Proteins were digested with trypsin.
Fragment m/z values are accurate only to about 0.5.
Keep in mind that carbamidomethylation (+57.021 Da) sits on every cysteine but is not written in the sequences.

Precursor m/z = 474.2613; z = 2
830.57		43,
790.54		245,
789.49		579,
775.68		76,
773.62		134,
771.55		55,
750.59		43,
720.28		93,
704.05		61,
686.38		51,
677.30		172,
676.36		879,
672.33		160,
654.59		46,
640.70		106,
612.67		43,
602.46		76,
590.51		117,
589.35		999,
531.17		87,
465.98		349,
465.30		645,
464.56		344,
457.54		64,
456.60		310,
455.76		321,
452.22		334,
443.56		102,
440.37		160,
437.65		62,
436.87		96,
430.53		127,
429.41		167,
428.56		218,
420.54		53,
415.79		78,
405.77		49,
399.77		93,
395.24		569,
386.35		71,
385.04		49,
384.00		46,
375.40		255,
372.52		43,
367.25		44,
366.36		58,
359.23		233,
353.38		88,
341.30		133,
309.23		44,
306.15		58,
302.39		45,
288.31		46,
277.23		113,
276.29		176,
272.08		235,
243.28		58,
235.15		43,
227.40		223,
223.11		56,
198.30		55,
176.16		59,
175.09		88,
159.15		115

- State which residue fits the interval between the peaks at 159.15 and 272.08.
  They sit 112.93 apart, and that matches leucine or isoleucine (L/I) (residue mass 113.08).

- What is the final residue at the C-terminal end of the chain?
  Arginine (R)

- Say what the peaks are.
  b2+ at 159.15, y1+ at 175.09, b3+ at 272.08, y2+ at 276.29, b4-H2O+ at 341.30, b4+ at 359.23, y3+ at 375.40, y7++ at 395.24, p-H2O++ at 465.30, y5+ at 589.35, y5+ isotope at 590.51, b7+ at 672.33, y6+ at 676.36, y6+ isotope at 677.30, y7-H2O+ at 771.55, b8+ at 773.62, y7+ at 789.49, y7+ isotope at 790.54

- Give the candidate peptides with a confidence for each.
  SALSDVVTR (firm)

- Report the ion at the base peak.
  That peak, m/z 589.35, is y5+: the last 5 residues (DVVTR), charge 1+.

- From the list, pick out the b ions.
  b2, b3, b4, b7 and b8.

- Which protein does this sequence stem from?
  60S ribosomal protein L31 (M408DRAFT_78078, A0A0C3AUZ8), residues 2 to 10.

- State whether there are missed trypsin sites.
  Zero missed sites.